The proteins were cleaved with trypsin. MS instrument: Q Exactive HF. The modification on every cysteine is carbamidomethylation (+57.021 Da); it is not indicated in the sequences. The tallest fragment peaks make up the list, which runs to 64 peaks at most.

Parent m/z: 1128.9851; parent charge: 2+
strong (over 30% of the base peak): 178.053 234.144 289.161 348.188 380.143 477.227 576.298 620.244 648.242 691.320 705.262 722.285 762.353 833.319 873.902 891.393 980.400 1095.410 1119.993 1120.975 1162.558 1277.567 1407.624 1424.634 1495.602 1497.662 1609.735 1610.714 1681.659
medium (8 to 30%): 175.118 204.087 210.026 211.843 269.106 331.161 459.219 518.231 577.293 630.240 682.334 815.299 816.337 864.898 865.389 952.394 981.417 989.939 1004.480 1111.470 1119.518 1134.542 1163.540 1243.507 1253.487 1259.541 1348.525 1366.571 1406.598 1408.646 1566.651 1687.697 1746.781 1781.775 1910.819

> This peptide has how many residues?
20 residues.

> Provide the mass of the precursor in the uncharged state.
2255.956 Da, where the mass equals 2 times (m/z − 1.00728).

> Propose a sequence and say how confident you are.
YDTMHGQFDGTIEADVENSK - 0.99

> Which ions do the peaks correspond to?
234.144 = y2 | 269.106 = MH internal | 331.161 = y3-17 | 348.188 = y3 | 380.143 = b3 | 459.219 = y4-18 | 477.227 = y4 | 576.298 = y5 | 620.244 = a5 | 630.240 = b5-18 | 648.242 = b5 | 691.320 = y6 | 705.262 = b6 | 762.353 = y7 | 815.299 = b7-18 | 833.319 = b7 | 864.898 = y16-18^2+ | 865.389 = y16-17^2+ | 873.902 = y16^2+ | 891.393 = y8 | 952.394 = a8 | 980.400 = b8 | 981.417 = y18-17^2+ | 989.939 = y18^2+ | 1004.480 = y9 | 1095.410 = b9 | 1119.993 = parent-18^2+ | 1162.558 = y11 | 1253.487 = b11 | 1277.567 = y12 | 1366.571 = b12 | 1407.624 = y13-17 | 1424.634 = y13 | 1495.602 = b13 | 1566.651 = b14 | 1609.735 = y15 | 1681.659 = b15 | 1746.781 = y16

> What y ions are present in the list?
y2, y3, y4, y5, y6, y7, y8, y9, y11, y12, y13, y15, y16 and y18.

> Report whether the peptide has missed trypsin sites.
Missed cleavages: none.